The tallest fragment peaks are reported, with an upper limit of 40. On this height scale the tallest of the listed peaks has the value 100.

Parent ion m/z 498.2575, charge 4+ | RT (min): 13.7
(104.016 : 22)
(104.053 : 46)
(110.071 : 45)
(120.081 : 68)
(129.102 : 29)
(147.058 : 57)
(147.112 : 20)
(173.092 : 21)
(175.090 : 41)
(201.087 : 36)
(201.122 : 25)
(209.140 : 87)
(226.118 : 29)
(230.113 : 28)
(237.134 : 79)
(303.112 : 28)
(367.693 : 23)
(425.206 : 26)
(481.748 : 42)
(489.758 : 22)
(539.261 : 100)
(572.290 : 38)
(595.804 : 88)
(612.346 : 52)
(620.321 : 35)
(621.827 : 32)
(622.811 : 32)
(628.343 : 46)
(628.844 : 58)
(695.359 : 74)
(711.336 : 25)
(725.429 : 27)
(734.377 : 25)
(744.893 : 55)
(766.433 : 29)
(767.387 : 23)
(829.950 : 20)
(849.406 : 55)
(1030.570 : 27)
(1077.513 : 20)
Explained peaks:
y1 +K	147.11
y11^2	572.29
y12^2 +V	621.83
y13^2 +F	695.36
y14^2 +V	744.89
y16^2 +AV	829.95
y18^3 +AE	620.32
y1-18	129.10
a2	175.09
imm. M	104.05
imm. H	110.07
imm. F	120.08
Best hit: MAEAVVFVGHGKTDGSKEK
Assignment confidence: strong, 90%
Elemental formula: C86H140N24O28S
Monoisotopic mass: 1988.9990 Da
Precursor mass error: +1.0 ppm
Intensity explained: 31%
Bond coverage: 7 of 18
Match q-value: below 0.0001
Measured neutral mass: 1989.001 Da
Residues the ladder does not order: A2-E3, A4-V5, G9-E18
Looks chimeric with: HVPQTGFITHQVK (3+, m/z 497.94): b2 237.13, y5 612.35, y6 725.43, b7 767.39, y9 1030.57

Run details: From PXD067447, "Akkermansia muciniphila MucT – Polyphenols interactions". Sample species: Akkermansia muciniphila ATCC BAA-835. Conditions of this sample: strain: MucT (ATCC BAA-835); material: cells; medium: basal medium; treatment: vehicle control; time: 21 h. Enzymatic digestion was performed using trypsin. MS2 spectra: HCD, acquired on Orbitrap Exploris 480.